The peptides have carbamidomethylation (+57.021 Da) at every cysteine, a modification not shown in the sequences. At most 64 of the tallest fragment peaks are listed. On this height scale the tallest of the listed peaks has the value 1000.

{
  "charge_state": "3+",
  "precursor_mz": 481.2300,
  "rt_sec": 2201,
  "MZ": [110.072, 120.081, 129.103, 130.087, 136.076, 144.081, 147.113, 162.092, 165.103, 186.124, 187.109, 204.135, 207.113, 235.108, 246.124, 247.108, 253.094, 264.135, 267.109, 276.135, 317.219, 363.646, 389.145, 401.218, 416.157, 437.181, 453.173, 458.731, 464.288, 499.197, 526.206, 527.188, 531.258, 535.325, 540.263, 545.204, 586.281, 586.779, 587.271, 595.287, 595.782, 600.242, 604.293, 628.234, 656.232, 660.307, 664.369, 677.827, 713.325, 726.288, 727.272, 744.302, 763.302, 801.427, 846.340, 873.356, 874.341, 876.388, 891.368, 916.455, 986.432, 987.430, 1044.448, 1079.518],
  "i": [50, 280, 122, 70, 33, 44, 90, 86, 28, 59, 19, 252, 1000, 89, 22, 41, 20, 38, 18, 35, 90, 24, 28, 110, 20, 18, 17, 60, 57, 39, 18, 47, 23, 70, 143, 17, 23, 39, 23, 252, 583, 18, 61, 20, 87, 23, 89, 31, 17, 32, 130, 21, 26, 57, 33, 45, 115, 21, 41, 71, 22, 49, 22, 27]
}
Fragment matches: 207.113 a2 | 595.782 y10-NH3 2+ | 120.081 Imm-F | 204.135 y2 | 595.287 y10-H2O 2+ | 540.263 y9 2+ | 129.103 y1-H2O | 401.218 y7 2+ | 317.219 y3 | 147.113 y1 | 235.108 b2 | 664.369 y6 | 916.455 y8 | 535.325 y5 | 130.087 y1-NH3 | 604.293 y10 2+ | 458.731 y8 2+ | 186.124 y2-H2O | 801.427 y7 | 464.288 y4 | 110.072 Imm-H | 276.135 int FQ | 136.076 Imm-Y | 677.827 y11 2+ | 1079.518 y9 | 531.258 y9-H2O 2+ | 416.157 int YDH | 253.094 int DH | 187.109 y2-NH3 | 267.109 int HE | 545.204 int YDHE | 453.173 int DHEA
Hits: {"SFQYDHEAFLGK": "almost certain, 99%"}
PTMs: none
Formula: C67H92N16O20
Error: +0.5 ppm
Bonds covered: 11 of 11
Protein match: Reticulocalbin-1 (RCN1, Q15293)
Protein positions: 55-66
Organism: Homo sapiens
Precursor neutral mass: 1440.668 Da

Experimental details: Biological source: Homo sapiens. Note that fragmentation was by HCD.